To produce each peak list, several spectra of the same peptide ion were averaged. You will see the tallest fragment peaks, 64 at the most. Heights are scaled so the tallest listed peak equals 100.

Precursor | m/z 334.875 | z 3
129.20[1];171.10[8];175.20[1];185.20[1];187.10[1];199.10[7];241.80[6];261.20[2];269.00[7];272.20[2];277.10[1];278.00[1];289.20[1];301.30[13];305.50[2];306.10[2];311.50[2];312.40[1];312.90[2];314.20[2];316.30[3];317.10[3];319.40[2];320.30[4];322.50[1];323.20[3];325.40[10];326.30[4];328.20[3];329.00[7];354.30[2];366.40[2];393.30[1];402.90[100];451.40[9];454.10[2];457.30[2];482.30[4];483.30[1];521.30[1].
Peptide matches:
1. TPPPKPLPR (prob. 99%)
Chemical formula: C47H79N13O11 | Calculated monoisotopic mass: 1001.6022 Da | Cleavages seen: 5 of 8 | Species: Schizosaccharomyces pombe
Matched peaks: 402.90: y7²⁺, 451.40: y8²⁺, 171.10: a2, 199.10: b2, 241.80: y4²⁺, 482.30: y4, 272.20: y2, 354.30: y6²⁺, 483.30: y4 13C

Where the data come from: Biological source: Schizosaccharomyces pombe. Fragment ions were generated by CID. MS2 resolution: low (0.5 m/z tolerance).